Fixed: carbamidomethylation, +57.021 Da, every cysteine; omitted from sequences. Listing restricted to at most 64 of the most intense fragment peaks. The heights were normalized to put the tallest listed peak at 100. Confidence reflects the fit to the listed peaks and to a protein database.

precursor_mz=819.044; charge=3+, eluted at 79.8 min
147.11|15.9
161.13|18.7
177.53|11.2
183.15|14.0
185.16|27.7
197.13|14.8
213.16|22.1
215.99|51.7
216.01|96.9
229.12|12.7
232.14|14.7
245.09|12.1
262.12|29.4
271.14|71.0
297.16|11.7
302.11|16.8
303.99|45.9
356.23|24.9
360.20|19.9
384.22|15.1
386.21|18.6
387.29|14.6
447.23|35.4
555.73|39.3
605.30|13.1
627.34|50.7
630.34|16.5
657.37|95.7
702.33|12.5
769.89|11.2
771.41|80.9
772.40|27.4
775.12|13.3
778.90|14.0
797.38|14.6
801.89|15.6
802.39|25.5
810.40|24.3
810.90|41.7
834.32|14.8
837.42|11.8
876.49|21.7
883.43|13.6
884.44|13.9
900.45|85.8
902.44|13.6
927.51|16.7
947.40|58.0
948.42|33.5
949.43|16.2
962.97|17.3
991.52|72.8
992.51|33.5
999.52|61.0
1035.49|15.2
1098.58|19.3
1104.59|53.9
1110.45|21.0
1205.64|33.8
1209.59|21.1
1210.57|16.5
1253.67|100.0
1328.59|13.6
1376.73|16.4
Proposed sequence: VLM[Oxidation]EDDDLYSCVVENPISQGR
Probability: 99%
Mods: oxidation on M3 | Molecular formula: C102H163N27O39S2 | Matched intensity: 32% | Cleavages seen: 12 of 20 | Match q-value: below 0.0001 | Source protein: Hepatic and glial cell adhesion molecule (HEPACAM, A4FUY1) | Residues: 207-227
Matched peaks: 185.16 a2; 213.16 b2; 232.14 y2; 360.20 b3; 386.21 y7^2; 447.23 y4; 657.37 y6; 771.41 y7; 802.39 y14-H2O^2; 834.32 b7; 883.43 y8-NH3; 900.45 y8; 947.40 b8; 999.52 y9; 1098.58 y10; 1110.45 b9
Looks chimeric with: GVNLPGAAVDLPAVSEK/2 at m/z 818.95, with 147.11 y1; 271.14 b3; 384.22 b4; 630.34 y6; 1253.67 y13

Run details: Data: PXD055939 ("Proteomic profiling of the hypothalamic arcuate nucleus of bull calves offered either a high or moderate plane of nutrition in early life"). Species sampled: Bos taurus. Sample details: material: hypothalamic arcuate nucleus. Enzymatic digestion was performed using trypsin. Instrument: Q Exactive HF; fragmentation: HCD.